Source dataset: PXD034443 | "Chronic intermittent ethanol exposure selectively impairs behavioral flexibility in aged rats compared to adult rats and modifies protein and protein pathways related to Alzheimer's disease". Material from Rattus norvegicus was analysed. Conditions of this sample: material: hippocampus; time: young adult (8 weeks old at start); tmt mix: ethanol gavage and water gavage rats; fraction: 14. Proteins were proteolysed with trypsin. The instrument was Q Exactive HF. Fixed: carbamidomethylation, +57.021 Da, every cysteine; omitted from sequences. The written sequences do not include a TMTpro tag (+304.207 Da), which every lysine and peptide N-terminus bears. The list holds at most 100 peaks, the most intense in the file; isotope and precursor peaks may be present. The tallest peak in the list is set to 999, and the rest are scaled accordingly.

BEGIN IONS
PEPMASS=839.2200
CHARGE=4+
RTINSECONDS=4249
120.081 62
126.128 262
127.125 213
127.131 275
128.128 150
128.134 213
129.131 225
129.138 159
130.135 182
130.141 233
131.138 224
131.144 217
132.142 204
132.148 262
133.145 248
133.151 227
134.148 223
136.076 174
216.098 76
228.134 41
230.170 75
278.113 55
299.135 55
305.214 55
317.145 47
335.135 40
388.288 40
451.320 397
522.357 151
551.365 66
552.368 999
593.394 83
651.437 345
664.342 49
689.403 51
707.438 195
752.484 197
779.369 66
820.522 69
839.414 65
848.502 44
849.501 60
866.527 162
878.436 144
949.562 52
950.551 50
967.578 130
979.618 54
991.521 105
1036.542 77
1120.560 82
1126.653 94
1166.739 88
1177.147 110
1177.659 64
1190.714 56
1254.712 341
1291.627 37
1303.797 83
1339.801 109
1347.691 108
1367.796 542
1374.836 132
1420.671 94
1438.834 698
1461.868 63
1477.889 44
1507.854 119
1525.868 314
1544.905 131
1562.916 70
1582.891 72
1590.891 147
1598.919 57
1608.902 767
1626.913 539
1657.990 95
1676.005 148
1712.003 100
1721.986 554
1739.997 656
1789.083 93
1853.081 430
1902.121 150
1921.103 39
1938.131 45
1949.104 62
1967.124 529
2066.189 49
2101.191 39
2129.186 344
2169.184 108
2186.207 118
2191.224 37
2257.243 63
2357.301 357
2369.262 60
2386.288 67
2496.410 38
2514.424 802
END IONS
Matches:
1. KNQM[Oxidation]QIASTLLNYGAETNTVTK: near certain, 99%
Mods: oxidation on M4
Chemical formula: C127[13C]21H248N32[15N]6O46S
Monoisotopic mass: 3352.8482 Da
Mass error: +0.8 ppm
Order not fixed by the main ion series: K1-Q3, Y13-E16
Interpreted peaks: 552.368 = y2; 1608.902 = b9-18; 1438.834 = b7; 1739.997 = b10; 1721.986 = b10-18; 1367.796 = b6; 1626.913 = b9; 1967.124 = b12; 1853.081 = b11; 451.320 = y1; 651.437 = y3; 1254.712 = b5; 1525.868 = b8; 127.131 = reporter ion; 126.128 = reporter ion; 132.148 = reporter ion; 133.145 = reporter ion; 130.141 = reporter ion; 133.151 = reporter ion; 129.131 = reporter ion; 131.138 = reporter ion; 134.148 = reporter ion; 131.144 = reporter ion; 127.125 = reporter ion; 128.134 = reporter ion; 132.142 = reporter ion; 752.484 = y4; 130.135 = reporter ion; 136.076 = immonium Y; 866.527 = y5; 129.138 = reporter ion; 128.128 = reporter ion; 1676.005 = b10-64; 1374.836 = b7-64; 967.578 = y6; 1507.854 = b8-18; 1339.801 = a6; 2169.184 = b14-18; 1712.003 = a10; 1126.653 = b4; 1789.083 = b11-64; 1303.797 = b6-64; 216.098 = internal TN; 1562.916 = b9-64; 1461.868 = b8-64; 1949.104 = b12-18; 849.501 = y5-17; 2369.262 = b16-18; 1598.919 = a9; 1190.714 = b5-64; 299.135 = internal TNT-18; 278.113 = internal NY; 305.214 = cleaved tag; 979.618 = b3; 949.562 = y6-18; 950.551 = y6-17; 2066.189 = b13-64; 317.145 = internal TNT; 228.134 = internal LN; 335.135 = internal NYG